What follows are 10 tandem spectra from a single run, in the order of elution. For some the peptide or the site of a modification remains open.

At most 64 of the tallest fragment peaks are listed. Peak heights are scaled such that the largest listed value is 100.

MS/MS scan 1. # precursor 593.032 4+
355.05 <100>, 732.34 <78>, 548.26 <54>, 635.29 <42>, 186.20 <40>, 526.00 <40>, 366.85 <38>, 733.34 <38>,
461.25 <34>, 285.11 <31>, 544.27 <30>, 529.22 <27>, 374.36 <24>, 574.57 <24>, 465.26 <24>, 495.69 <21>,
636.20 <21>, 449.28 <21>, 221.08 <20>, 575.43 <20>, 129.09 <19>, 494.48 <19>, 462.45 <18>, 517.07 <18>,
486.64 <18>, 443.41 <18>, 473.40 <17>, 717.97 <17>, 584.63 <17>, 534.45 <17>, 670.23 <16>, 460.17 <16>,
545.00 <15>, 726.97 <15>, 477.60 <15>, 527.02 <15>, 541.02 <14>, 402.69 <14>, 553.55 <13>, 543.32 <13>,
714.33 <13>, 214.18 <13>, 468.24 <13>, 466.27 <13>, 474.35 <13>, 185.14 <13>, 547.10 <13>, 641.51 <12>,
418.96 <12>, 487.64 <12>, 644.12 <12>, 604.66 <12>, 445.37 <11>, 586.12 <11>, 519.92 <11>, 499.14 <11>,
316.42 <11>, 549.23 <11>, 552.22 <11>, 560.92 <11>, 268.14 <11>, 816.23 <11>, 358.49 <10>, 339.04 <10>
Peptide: KRPTS[Phospho]PSISGSGSGGNSPSSSAGAR - about even, 45%; or KRPTSPS[Phospho]ISGSGSGGNSPSSSAGAR - less likely, 10%; or KRPTSPSISGS[Phospho]GSGGNSPSSSAGAR - less likely, 10%; or KRPTSPSISGSGS[Phospho]GGNSPSSSAGAR - less likely, 10%
Positional isomers that this scan does not fully resolve.
Ions assigned for the first candidate: b_2-NH3 (268.14), b_2 or y_3-H2O (285.11), y_8^2 (366.85), b_6^2 or y_4 (374.36), y_5 (461.25), b_4-H2O (465.26), y_6 (548.26), y_6 iso1 (549.23), y_7 (635.29), y_7 iso1 (636.20), b_14-H3PO4^2 (641.51), y_8-H2O (714.33), y_8 (732.34), y_8 iso1 (733.34)

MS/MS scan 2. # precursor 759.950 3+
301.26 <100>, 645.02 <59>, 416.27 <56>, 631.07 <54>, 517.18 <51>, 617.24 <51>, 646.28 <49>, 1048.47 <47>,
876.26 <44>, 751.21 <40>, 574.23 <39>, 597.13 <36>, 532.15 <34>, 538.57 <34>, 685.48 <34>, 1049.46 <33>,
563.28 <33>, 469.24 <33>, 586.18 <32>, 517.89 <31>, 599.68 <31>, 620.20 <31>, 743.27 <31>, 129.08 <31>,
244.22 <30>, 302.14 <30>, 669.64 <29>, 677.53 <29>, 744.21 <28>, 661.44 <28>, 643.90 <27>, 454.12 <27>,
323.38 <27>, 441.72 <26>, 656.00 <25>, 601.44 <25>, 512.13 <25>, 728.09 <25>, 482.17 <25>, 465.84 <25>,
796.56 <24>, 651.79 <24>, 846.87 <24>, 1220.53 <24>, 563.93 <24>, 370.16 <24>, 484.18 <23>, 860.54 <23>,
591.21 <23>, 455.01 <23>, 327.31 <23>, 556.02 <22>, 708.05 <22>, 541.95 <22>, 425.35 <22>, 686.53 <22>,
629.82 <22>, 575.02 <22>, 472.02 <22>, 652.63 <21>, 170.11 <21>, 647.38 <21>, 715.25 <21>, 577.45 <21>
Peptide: S[Phospho]RGSFGASNNGDGDDDDDDGPK - about even, 55%; or SRGS[Phospho]FGASNNGDGDDDDDDGPK - about even, 40%
Positional isomers that this scan does not fully resolve.
Organism: Saccharomyces cerevisiae
Ions assigned for the first candidate: y_1-H2O (129.08), y_2 (244.22), y_3 (301.26), b_7-H3PO4^2 (323.38), b_4-H3PO4 (370.16), y_4 (416.27), b_6-H3PO4 (574.23), y_6 (646.28), y_6 iso1 (647.38), b_7 (743.27), y_8 (876.26), y_10 (1048.47), y_10 iso1 (1049.46), y_12 (1220.53)

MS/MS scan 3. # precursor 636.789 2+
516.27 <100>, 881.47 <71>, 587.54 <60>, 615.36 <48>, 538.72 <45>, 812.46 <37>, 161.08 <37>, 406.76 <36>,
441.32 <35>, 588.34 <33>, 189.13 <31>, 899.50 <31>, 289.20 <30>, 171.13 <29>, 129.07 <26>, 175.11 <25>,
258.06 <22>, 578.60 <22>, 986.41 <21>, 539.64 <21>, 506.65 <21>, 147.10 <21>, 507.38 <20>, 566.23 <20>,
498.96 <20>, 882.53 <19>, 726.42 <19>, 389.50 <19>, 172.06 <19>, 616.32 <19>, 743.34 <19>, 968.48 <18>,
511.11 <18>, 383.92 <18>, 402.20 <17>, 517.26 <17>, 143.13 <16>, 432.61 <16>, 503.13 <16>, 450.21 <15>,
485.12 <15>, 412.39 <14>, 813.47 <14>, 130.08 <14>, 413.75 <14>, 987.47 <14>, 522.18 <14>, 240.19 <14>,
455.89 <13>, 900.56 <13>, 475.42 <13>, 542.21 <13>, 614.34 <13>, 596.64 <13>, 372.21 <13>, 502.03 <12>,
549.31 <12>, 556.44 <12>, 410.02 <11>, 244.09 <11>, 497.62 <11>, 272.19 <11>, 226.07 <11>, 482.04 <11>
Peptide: TSSSS[Phospho]QVNLNR - highly likely, 90%; or TSSS[Phospho]SQVNLNR - less likely, 5%
Positional isomers that this scan does not fully resolve.
Calculated monoisotopic mass: 1271.5507 Da
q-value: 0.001
Organism: Saccharomyces cerevisiae
Order taken from the database: T1-S2
Ions assigned for the first candidate: a_2 (161.08), b_2-H2O (171.13), y_1 (175.11), b_2 (189.13), b_3-H2O (258.06), y_2 (289.20), y_6^2 (372.21), y_3 (402.20), y_7-H3PO4^2 (406.76), y_7^2 (455.89), y_4 (516.27), y_4 iso1 (517.26), prec-H3PO4^2 (587.54), y_5 (615.36), y_5 iso1 (616.32), y_6-NH3 (726.42), y_6 (743.34), y_7-H3PO4 (812.46), y_7-H3PO4 iso1 (813.47), y_8-H3PO4 (899.50), y_8-H3PO4 iso1 (900.56)

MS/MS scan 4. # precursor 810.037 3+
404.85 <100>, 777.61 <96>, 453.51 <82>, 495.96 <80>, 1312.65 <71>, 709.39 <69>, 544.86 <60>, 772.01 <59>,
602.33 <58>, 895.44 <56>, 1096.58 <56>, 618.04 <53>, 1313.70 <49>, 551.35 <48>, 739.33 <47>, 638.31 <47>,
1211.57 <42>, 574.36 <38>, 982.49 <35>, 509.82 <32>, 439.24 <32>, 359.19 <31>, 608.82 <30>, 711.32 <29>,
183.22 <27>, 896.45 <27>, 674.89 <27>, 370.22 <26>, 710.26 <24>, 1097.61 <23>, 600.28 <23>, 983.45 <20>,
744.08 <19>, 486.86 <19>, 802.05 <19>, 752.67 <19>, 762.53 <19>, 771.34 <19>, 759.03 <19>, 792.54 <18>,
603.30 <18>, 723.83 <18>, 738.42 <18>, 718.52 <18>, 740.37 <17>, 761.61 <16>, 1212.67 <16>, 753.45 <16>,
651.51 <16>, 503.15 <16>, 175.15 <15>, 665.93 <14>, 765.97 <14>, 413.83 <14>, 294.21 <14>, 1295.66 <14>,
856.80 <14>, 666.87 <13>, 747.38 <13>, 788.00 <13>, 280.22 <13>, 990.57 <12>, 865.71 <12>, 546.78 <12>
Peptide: RSDSGVHS[Phospho]PITDNSSVASSTTSR - almost certain, 99%
Calculated monoisotopic mass: 2427.0663 Da
Organism: Saccharomyces cerevisiae
Order taken from the database: R1-D3, S4-G5, S8-I10, S15-V16, S19-S22
Ions assigned: y_1 (175.15), b_3 (359.19), b_7^2 (370.22), b_8-H3PO4^2 or y_8^2 (404.85), b_9-H3PO4^2 or b_8^2 (453.51), b_5 (503.15), b_10-H3PO4^2 (509.82), y_5 (551.35), a_6 or b_16^3 (574.36), b_11-H2O^2 (600.28), b_6 (602.33), b_6 iso1 (603.30), b_12-H3PO4^2 (618.04), y_6 (638.31), b_13-H3PO4^2 (674.89), y_7 (709.39), y_7 iso1 (710.26), b_14-H3PO4^2 (718.52), b_13^2 (723.83), b_7 (739.33), b_7 iso1 (740.37), prec-H3PO4^3 (777.61), b_15-H2O^2 (802.05), y_9 (895.44), y_9 iso1 (896.45), y_10 (982.49), y_10 iso1 (983.45), y_11 (1096.58), y_11 iso1 (1097.61), y_12 (1211.57), y_12 iso1 (1212.67), y_13 (1312.65), y_13 iso1 (1313.70)

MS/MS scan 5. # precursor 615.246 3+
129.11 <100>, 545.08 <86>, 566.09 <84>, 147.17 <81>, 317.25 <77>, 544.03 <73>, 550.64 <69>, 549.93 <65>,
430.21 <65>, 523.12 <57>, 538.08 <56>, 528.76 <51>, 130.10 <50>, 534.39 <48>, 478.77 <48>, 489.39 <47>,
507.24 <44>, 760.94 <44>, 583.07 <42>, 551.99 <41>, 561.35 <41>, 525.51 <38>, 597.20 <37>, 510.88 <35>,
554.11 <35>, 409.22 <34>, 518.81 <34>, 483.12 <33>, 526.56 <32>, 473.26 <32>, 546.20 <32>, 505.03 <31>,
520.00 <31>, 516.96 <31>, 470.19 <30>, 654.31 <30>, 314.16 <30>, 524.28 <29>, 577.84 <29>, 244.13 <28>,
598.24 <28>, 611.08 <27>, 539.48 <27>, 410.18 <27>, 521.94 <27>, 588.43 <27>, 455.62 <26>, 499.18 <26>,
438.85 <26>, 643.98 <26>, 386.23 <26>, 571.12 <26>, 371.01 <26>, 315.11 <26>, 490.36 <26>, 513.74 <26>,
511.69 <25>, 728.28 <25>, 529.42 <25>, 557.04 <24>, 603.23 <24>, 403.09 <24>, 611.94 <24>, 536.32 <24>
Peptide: KKTDDS[Phospho]DS[Phospho]DM[Oxidation]DIGIK - highly likely, 90%; or KKT[Phospho]DDSDS[Phospho]DM[Oxidation]DIGIK - less likely, 5%
Positional isomers that this scan does not fully resolve.
Calculated monoisotopic mass: 1842.6996 Da
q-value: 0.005
Organism: Saccharomyces cerevisiae
Order taken from the database: K1-D4, S6-D11, G13-I14
Ions assigned for the first candidate: y_1-H2O or b_2^2 (129.11), y_1 (147.17), y_3 (317.25), y_4 (430.21), y_8-H3PO4^2 (438.85), b_8-H3PO4^2 (470.19), b_4 (473.26), y_9^2 or y_5 (545.08), prec-H3PO4^3 (583.07), b_5 (588.43)

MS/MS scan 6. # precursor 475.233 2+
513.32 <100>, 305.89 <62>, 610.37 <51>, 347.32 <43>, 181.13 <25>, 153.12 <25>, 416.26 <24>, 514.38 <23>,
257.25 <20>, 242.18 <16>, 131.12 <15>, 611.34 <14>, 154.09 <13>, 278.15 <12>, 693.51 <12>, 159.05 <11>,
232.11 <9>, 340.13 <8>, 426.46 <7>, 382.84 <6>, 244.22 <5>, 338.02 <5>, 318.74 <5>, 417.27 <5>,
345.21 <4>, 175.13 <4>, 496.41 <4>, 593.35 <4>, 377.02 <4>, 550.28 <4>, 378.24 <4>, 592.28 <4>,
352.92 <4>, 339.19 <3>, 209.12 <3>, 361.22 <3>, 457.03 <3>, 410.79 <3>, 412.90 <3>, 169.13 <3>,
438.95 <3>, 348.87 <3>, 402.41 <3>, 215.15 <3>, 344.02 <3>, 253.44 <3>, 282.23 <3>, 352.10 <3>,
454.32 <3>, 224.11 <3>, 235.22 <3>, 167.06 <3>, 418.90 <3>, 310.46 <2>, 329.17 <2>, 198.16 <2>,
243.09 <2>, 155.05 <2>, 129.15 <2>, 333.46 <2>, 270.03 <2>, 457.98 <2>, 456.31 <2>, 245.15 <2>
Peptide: SAT[Phospho]PPAIGR - almost certain, 98%
Calculated monoisotopic mass: 948.4430 Da
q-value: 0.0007
Organism: Saccharomyces cerevisiae
Order taken from the database: S1-A2
Ions assigned: a_2 (131.12), b_2 (159.05), y_1 (175.13), y_2-NH3 (215.15), y_2 (232.11), b_3-H3PO4 (242.18), y_5^2 (257.25), y_6^2 (305.89), b_4-H3PO4 (339.19), b_3 (340.13), y_3 (345.21), y_7-H3PO4^2 (347.32), y_4 (416.26), y_4 iso1 (417.27), y_5 (513.32), y_5 iso1 (514.38), y_6-NH3 (593.35), y_6 (610.37), y_6 iso1 (611.34), y_7-H3PO4 (693.51)

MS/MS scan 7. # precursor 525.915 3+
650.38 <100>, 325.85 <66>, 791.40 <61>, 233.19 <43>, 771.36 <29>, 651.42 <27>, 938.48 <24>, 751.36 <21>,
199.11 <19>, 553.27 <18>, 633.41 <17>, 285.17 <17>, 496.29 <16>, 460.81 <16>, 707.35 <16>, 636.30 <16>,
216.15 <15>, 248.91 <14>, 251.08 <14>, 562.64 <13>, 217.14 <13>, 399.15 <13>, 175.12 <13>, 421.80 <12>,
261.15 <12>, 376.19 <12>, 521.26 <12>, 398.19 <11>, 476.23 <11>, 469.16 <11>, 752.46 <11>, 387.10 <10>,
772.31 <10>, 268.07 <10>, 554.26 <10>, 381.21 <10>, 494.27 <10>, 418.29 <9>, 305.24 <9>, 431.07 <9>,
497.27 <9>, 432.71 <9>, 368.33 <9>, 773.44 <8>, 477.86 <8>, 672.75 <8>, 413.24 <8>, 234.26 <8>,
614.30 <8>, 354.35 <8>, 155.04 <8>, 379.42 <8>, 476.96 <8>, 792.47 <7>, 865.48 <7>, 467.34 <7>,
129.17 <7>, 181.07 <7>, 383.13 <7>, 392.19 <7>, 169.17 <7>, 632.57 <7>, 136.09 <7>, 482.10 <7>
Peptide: SQS[Phospho]LSEITPGPHSR - about even, 55%; or SQSLS[Phospho]EITPGPHSR - about even, 40%
Positional isomers that this scan does not fully resolve.
Organism: Saccharomyces cerevisiae
Ions assigned for the first candidate: y_1 (175.12), b_2-NH3 (199.11), b_2 (216.15), b_3-H3PO4 (285.17), y_6^2 (325.85), y_7^2 (376.19), y_3-H2O (381.21), b_3 (383.13), b_4-H3PO4 (398.19), y_3 (399.15), b_7^2 (413.24), y_8^2 (432.71), y_4 (496.29), y_5 (553.27), b_6-H3PO4 (614.30), y_6 (650.38), y_6 iso1 (651.42), y_7 (751.36), y_7 iso1 (752.46)

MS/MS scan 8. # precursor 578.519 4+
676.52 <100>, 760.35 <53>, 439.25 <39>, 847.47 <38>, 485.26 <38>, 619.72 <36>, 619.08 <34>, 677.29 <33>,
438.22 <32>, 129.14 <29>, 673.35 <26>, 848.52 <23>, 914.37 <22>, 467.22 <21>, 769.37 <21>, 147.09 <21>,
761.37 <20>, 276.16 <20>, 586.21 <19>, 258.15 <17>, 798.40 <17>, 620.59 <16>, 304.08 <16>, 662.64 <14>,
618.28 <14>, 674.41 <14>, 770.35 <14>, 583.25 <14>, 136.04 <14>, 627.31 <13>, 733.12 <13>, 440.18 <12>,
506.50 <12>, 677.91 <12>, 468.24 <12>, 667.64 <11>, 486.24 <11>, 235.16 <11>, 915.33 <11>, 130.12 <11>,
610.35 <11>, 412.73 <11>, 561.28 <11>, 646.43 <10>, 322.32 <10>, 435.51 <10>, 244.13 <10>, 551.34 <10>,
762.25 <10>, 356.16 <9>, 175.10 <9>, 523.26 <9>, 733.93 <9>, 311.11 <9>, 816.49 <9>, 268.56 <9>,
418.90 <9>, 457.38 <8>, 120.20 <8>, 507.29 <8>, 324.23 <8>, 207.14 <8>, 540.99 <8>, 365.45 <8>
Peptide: KGES[Phospho]TPPHPPENLSSSFYEK - about even, 50%; or KGEST[Phospho]PPHPPENLSSSFYEK - about even, 50%
Positional isomers that this scan does not fully resolve.
Organism: Saccharomyces cerevisiae
Ions assigned for the first candidate: imm(F) (120.20), y_1-H2O (129.14), imm(Y) (136.04), y_1 (147.09), y_2-H2O (258.15), y_2 (276.16), y_3 (439.25), y_3 iso1 (440.18), b_9-H3PO4^2 (457.38), b_5-H3PO4 (485.26), b_5-H3PO4 iso1 (486.24), b_5 (583.25), y_4 (586.21), b_11^2 (619.72), b_12-H3PO4^2 (627.31), y_5 (673.35), y_5 iso1 (674.41), b_12^2 (676.52), b_13^2 (733.12), y_6 (760.35), y_6 iso1 (761.37), y_14^2 or b_8-H3PO4 (816.49), y_7 (847.47), y_7 iso1 (848.52), b_8 (914.37), b_8 iso1 (915.33)

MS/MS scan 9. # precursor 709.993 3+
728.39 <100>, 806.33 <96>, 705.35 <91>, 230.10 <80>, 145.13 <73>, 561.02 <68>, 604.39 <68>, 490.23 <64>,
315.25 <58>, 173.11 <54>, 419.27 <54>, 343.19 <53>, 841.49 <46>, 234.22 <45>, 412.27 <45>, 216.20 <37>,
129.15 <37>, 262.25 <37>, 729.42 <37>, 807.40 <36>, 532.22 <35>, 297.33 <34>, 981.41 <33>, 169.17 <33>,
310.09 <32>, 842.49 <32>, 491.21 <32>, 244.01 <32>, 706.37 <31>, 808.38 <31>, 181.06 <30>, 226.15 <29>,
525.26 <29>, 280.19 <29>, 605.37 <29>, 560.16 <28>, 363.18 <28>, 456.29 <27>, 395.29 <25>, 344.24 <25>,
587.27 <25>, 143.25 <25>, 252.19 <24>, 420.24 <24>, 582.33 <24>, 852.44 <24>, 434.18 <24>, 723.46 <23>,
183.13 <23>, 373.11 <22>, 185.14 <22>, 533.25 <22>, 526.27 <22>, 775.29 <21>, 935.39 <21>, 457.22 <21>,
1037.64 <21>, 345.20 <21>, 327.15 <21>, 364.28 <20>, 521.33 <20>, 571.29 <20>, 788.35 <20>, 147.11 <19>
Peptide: TAGLLS[Phospho]PTEENETTNAGQSK - more likely than not, 75%; or TAGLLSPT[Phospho]EENETTNAGQSK - less likely, 25%
Positional isomers that this scan does not fully resolve.
Organism: Saccharomyces cerevisiae
Ions assigned for the first candidate: y_1-H2O (129.15), a_2 (145.13), y_1 (147.11), b_2 (173.11), b_3 (230.10), y_2 (234.22), b_4 (343.19), y_4 (419.27), b_5 (456.29), y_5 (490.23), b_6-H3PO4 or y_10^2 (525.26), y_6-NH3 (587.27), y_6 (604.39), y_6 iso1 (605.37), y_7 (705.35), y_7 iso1 (706.37), b_8-H3PO4 (723.46), y_8 (806.33), y_8 iso1 (807.40), b_9-H3PO4 (852.44), y_9 (935.39)

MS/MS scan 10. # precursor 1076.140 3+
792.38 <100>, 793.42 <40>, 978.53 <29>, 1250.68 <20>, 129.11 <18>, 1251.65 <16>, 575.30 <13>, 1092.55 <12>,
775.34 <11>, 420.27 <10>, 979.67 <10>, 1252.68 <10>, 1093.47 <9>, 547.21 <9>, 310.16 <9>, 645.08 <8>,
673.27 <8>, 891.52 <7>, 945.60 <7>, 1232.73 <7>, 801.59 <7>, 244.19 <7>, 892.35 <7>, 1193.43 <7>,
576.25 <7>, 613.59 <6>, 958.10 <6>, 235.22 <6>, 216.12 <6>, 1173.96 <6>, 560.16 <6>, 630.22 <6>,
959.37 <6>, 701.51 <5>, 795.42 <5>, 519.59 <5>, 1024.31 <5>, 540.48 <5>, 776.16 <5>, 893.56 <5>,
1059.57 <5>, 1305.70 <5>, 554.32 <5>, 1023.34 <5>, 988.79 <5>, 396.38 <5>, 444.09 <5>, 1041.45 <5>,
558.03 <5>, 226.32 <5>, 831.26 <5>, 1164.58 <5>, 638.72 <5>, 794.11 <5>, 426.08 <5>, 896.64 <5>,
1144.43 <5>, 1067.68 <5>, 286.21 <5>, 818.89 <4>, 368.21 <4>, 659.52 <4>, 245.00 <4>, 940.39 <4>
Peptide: TGS[Phospho]PHLPQGTMDAEQTNMGTNSVPTSSASSR - more likely than not, 65%; or T[Phospho]GSPHLPQGTMDAEQTNMGTNSVPTSSASSR - less likely, 20%
Positional isomers that this scan does not fully resolve.
Organism: Saccharomyces cerevisiae
Ions assigned for the first candidate: y_2-H2O (244.19), y_4 (420.27), y_11^2 (547.21), b_5 (560.16), b_6-H3PO4 (575.30), b_6 (673.27), y_8-NH3 (775.34), y_8-NH3 iso1 (776.16), y_8 (792.38), y_8 iso1 (793.42), y_9 (891.52), b_18-H3PO4^2 (940.39), y_10 (978.53), y_10 iso1 (979.67), y_11 (1092.55), y_11 iso1 (1093.47), y_13 (1250.68), y_13 iso1 (1251.65)

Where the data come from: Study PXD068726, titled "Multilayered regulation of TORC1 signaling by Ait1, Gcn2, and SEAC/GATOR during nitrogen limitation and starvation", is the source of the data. Sample: Saccharomyces cerevisiae. Protease for the digest: trypsin. MS used: Orbitrap Fusion Lumos. Fragment masses are of low resolution, good to about 0.5 m/z.